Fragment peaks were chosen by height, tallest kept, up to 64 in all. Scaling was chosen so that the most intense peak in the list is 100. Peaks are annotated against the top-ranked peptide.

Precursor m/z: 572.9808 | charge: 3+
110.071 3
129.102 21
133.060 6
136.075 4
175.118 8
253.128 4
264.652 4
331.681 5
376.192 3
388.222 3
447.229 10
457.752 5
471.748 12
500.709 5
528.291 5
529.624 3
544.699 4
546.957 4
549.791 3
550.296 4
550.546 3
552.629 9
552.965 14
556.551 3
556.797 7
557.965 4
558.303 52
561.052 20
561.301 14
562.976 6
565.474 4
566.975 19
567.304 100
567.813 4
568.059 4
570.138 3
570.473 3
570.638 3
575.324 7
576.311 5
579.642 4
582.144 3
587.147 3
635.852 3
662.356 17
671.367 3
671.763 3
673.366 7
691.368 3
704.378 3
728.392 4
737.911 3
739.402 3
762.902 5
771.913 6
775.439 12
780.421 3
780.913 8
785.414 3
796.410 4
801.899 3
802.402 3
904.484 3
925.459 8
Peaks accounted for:
567.30,precursor-NH3^3
558.30,y(5)-NH3
566.98,precursor-H2O^3
662.36,y(6)
775.44,y(7)
471.75,b(7)^2
447.23,y(4)
925.46,b(7)-NH3
175.12,y(1)
575.32,y(5)
673.37,y(11)^2
771.91,b(13)^2
331.68,y(6)^2
762.90,b(13)-H2O^2
796.41,b(6)-NH3
728.39,b(12)^2
264.65,b(4)^2
671.37,b(11)^2
376.19,y(3)
388.22,y(7)^2
635.85,b(10)^2
904.48,y(8)
Putative peptide: TNRRVWELSKANSR
Posterior probability: 99%
Other contenders: none
Monoisotopic mass: 1715.9179 Da; Error: +1.5 ppm; Explained intensity: 57%; Source protein: Antithrombin-III (SERPINC1, P01008); Position in protein: 76-89

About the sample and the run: Sample species: Homo sapiens. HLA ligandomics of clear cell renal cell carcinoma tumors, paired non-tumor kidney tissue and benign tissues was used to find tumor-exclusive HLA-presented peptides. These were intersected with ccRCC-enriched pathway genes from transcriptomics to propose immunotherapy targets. Conditions of this sample: material: tumor tissue; clinical group: clear cell renal cell carcinoma; extract: HLA class II peptides (Tü39 and L243 immunoprecipitation). The spectra come from peptides that were not subjected to protease digestion. These are HCD spectra acquired on LTQ Orbitrap.